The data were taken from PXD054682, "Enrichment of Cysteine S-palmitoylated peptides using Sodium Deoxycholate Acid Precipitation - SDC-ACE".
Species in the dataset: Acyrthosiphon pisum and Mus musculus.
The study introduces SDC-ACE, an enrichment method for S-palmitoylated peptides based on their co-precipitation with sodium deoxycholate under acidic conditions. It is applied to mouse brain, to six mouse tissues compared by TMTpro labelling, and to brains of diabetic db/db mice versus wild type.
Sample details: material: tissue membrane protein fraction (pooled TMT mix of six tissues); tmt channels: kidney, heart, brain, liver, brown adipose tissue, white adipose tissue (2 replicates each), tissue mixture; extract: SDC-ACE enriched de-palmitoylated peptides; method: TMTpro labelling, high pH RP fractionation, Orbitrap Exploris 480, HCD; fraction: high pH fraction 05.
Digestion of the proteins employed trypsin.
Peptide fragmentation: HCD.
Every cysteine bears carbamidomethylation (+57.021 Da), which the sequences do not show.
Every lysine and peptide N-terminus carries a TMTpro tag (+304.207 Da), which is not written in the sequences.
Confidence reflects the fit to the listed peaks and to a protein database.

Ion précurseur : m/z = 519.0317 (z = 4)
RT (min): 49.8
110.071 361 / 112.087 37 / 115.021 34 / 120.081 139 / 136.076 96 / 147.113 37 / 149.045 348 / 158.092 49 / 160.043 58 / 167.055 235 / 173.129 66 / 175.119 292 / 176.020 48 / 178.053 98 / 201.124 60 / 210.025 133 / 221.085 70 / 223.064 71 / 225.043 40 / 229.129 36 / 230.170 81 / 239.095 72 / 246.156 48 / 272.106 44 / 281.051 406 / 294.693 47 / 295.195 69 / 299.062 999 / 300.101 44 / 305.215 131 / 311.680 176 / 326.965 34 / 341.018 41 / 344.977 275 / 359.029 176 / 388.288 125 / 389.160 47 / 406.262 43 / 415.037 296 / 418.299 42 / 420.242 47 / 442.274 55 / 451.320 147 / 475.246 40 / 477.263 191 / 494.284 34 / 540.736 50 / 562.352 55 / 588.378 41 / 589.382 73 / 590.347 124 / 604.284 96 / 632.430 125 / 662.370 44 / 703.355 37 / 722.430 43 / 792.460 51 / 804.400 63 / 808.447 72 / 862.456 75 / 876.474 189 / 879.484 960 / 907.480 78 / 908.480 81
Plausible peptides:
#1 DGLCSKTVEYHR, probability 99%
Modifications: only the fixed ones; Monoisotopic mass: 2072.0970 Da; Precursor mass error: +0.3 ppm; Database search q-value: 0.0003
Matched peaks: 175.12 = y1; 475.25 = y3; 604.28 = y4; 703.36 = y5; 804.40 = y6; 662.37 = y8^2; 420.24 = b1; 477.26 = b2; 590.35 = b3; 158.09 = y1-17; 562.35 = a3; 110.07 = Imm-H; 112.09 = Imm-R-17; 136.08 = Imm-Y; 305.22 = tag ion